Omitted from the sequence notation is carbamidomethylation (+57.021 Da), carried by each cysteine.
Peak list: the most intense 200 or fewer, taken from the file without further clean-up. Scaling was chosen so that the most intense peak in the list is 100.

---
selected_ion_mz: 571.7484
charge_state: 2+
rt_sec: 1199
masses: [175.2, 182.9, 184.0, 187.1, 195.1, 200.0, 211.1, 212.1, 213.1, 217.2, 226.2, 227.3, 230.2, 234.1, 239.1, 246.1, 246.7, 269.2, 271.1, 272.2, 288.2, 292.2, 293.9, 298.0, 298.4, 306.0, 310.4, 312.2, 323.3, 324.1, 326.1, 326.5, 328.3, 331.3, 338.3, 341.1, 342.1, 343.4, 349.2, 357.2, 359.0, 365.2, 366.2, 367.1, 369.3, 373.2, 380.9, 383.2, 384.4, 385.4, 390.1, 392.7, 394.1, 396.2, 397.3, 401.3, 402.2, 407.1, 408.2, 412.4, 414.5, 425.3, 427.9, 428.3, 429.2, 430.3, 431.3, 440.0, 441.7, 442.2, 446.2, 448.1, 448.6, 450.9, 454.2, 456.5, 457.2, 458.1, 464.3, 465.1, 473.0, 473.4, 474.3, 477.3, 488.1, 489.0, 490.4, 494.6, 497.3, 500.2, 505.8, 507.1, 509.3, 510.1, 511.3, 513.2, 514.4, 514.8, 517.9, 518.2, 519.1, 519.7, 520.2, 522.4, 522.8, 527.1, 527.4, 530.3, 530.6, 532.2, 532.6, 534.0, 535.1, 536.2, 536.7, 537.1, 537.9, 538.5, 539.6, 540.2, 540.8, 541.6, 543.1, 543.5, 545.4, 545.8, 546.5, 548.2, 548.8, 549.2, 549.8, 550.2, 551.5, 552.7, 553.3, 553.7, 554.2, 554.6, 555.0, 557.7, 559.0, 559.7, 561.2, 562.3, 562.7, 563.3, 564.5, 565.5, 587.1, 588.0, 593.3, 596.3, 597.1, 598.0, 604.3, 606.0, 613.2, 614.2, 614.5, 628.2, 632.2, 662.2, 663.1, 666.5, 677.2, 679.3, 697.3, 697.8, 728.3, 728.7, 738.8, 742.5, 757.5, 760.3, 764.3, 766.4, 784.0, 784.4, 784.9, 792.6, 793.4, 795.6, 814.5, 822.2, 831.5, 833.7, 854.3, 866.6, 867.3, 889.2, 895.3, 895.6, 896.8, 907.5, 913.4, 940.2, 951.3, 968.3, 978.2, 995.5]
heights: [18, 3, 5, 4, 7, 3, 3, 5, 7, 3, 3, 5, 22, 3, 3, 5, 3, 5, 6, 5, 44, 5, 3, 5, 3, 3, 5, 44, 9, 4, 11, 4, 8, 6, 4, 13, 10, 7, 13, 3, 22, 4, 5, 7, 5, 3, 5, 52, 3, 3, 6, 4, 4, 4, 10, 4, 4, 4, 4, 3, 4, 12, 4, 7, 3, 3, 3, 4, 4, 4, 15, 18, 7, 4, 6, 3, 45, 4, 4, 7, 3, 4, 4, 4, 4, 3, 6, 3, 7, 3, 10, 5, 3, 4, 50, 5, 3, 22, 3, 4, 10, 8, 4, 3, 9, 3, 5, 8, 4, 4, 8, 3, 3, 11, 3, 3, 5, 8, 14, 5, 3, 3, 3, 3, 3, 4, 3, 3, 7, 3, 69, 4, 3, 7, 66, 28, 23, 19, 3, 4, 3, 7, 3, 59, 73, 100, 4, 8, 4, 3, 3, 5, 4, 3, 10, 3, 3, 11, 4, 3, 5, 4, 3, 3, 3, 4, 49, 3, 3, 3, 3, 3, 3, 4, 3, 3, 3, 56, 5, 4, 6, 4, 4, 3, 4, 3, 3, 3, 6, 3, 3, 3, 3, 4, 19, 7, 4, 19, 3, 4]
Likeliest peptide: NDESWQAHR (confident, 99%)
Molecular formula: C47H67N17O17
Monoisotopic mass: 1141.4901 Da
Protein match: Eukaryotic translation initiation factor 3 subunit A (AB1Y20_015703, A0AB34JZA6)
Taxon: Prymnesium parvum
Labelled peaks: {"175.2": "y1", "212.1": "b2-H2O", "213.1": "b2-NH3", "230.2": "b2", "312.2": "y2", "341.1": "b3-H2O", "349.2": "y5++", "359.0": "b3", "383.2": "y3", "384.4": "y3 isotope", "446.2": "b4", "457.2": "y7++", "505.8": "y8-H2O++", "511.3": "y4", "514.8": "y8++", "562.7": "prec-H2O++", "604.3": "a5", "614.2": "b5-H2O", "632.2": "b5", "697.3": "y5", "784.4": "y6", "913.4": "y7", "968.3": "b8"}

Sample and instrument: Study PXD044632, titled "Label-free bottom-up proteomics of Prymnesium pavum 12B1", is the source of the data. The sample was prepared from Prymnesium parvum. Sample details: strain: 12B1; material: lyophilized cell pellet; extract: tryptic peptides (urea/SDS lysate). The proteins were cleaved with trypsin. Instrument = Orbitrap Fusion; fragmentation = CID. MS2 resolution: low (0.5 m/z tolerance).